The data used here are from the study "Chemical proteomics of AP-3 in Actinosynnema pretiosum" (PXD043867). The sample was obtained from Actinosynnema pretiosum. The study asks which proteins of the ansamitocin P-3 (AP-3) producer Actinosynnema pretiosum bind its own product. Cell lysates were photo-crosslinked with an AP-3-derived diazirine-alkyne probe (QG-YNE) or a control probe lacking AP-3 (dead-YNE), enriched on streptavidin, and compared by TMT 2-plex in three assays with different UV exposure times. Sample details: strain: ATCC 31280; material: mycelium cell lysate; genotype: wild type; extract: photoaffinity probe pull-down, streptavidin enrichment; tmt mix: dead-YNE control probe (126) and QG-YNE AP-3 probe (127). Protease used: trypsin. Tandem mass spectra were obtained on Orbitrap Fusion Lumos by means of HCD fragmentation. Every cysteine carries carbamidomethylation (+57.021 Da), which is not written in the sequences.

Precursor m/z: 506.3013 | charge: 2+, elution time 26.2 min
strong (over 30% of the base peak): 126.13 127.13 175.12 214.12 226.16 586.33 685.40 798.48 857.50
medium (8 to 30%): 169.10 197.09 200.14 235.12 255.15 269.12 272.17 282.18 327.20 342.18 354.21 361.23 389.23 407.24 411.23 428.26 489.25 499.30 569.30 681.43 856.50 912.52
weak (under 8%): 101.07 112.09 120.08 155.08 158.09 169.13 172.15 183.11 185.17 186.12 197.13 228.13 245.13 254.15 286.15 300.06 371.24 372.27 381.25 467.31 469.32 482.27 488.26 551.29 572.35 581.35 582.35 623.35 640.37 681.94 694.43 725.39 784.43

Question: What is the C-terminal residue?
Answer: R, that is, arginine.

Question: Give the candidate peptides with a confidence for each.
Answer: VNLVSAGPVR, 99%

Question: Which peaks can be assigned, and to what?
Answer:
m/z 112.09: imm(R-17)
m/z 155.08: internal-GP
m/z 158.09: y(1)-17
m/z 169.13: internal-PV-28
m/z 175.12: y(1)
m/z 186.12: a(2)
m/z 197.09: b(2)-17
m/z 197.13: internal-PV
m/z 200.14: internal-NL-28
m/z 214.12: b(2)
m/z 228.13: internal-NL
m/z 254.15: internal-GPV
m/z 327.20: b(3)
m/z 354.21: y(3)-17
m/z 371.24: y(3)
m/z 411.23: y(4)-17
m/z 428.26: y(4)
m/z 482.27: y(5)-17
m/z 499.30: y(5)
m/z 569.30: y(6)-17
m/z 586.33: y(6)
m/z 623.35: b(7)-18
m/z 685.40: y(7)
m/z 798.48: y(8)
m/z 912.52: y(9)

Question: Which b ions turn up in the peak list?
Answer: b2 and b3.

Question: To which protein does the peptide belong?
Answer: Enoyl-[acyl-carrier-protein] reductase [NADH] (fabI, A0AA45L9N4), residues 182 to 191.

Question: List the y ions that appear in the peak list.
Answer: y1, y3, y4, y5, y6, y7, y8 and y9.

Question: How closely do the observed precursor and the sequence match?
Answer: Against the calculated m/z of 506.3009, the error is +0.8 ppm.